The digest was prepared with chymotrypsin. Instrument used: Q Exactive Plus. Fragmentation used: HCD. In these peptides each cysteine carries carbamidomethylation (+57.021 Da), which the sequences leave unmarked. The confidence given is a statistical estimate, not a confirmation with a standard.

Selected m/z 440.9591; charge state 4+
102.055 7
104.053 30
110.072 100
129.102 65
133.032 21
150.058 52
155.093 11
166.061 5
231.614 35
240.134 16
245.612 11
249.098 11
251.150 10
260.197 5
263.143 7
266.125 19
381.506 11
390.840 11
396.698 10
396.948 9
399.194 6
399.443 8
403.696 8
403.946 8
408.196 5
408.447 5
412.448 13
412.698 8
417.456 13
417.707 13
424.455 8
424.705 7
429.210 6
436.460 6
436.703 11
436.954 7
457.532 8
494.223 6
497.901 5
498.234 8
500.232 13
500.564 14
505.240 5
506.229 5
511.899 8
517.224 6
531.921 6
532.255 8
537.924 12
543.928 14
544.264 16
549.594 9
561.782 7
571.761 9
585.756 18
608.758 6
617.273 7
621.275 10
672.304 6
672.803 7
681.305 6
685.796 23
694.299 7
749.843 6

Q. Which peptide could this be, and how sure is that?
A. HQSHEEREHAEKLM
Confidence in the match: 99%
Competing matches: none found

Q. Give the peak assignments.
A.
imm(H) 110.072
y1 150.058
imm(M) 104.053
b11²⁺ 685.796
b2 266.125
b9²⁺ 585.756
b12³⁺ iso1 500.564
b12³⁺ 500.232
b13³⁺ 537.924
b2-NH3 249.098
prec-NH3⁴⁺ 436.703
b9³⁺ 390.840
b4²⁺ 245.612
b10²⁺ 621.275
b11³⁺ 457.532
y2 263.143
imm(E) 102.055
prec-NH3⁴⁺ iso1 436.954
b12²⁺ 749.843
prec-H2O⁴⁺ 436.460
y7²⁺ 429.210
b8²⁺ 517.224

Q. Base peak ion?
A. m/z 110.072 is imm(H): the immonium ion of histidine.